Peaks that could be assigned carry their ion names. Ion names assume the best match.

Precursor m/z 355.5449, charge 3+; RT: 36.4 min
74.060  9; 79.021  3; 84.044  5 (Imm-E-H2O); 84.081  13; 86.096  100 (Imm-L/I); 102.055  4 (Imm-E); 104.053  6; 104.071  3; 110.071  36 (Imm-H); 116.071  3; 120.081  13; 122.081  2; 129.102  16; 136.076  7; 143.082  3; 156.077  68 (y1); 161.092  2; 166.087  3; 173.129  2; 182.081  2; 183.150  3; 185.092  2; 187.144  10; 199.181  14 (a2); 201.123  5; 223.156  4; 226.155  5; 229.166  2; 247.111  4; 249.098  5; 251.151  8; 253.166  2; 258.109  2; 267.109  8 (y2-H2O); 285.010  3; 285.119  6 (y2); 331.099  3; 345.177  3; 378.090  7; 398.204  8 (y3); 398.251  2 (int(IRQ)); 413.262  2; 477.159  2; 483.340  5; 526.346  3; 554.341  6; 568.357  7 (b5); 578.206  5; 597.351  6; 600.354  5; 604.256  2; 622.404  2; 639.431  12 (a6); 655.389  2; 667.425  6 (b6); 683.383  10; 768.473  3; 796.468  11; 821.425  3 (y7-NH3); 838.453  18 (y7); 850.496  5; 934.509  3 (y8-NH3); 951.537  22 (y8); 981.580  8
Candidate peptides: {"LIRQGVLEH": "99%"}
PTMs: none; Formula: C47H81N15O13; Precursor error: -0.9 ppm; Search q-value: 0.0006; Taxon: Homo sapiens

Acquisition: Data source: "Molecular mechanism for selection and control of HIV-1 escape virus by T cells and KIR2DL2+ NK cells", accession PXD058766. Organisms in this study: Homo sapiens and Human immunodeficiency virus 1. HLA class I-peptide complexes immunoprecipitated with W6/32 from infected cells, acid-eluted, RP-HPLC pre-fractionated into odd/even pools; nanoLC C18 60 min gradient, Q Exactive HF-X DDA, HCD. Sample conditions: strain: CD4.221-C*12:02; material: B lymphoblastoid cells; treatment: HIV-1 NL4-3 PolV472A infection; genotype: virus Pol V472A mutant; time: 3 days post infection; extract: HLA class I peptides (W6/32 immunoprecipitation); fraction: even fraction pool. Enzyme field: none; sample not digested.